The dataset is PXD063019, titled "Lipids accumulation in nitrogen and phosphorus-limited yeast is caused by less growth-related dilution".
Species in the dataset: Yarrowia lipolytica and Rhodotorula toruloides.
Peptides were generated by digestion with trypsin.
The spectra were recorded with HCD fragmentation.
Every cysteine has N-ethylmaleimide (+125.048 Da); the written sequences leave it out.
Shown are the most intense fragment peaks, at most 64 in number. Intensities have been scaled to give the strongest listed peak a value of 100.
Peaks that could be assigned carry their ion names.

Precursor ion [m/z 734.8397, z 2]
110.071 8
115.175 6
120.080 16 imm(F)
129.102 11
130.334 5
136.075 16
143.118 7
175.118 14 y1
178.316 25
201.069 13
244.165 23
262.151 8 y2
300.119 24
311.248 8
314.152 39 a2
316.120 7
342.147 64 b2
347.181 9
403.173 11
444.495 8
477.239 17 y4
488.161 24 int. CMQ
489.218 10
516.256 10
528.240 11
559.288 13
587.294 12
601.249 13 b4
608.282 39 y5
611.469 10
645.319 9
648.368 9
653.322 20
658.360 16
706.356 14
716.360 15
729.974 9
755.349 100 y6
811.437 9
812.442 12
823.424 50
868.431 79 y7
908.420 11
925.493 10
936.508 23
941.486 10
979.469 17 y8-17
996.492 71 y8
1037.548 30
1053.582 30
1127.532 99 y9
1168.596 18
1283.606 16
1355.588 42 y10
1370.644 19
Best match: ICMQLFMNTSR (0.99)
Elemental formula: C62H101N17O18S3
Calculated mass: 1467.6673 Da
Cleavages seen: 9 of 10
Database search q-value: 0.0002
Measured neutral mass: 1467.665 Da
Order not fixed by the main ion series: N8-T9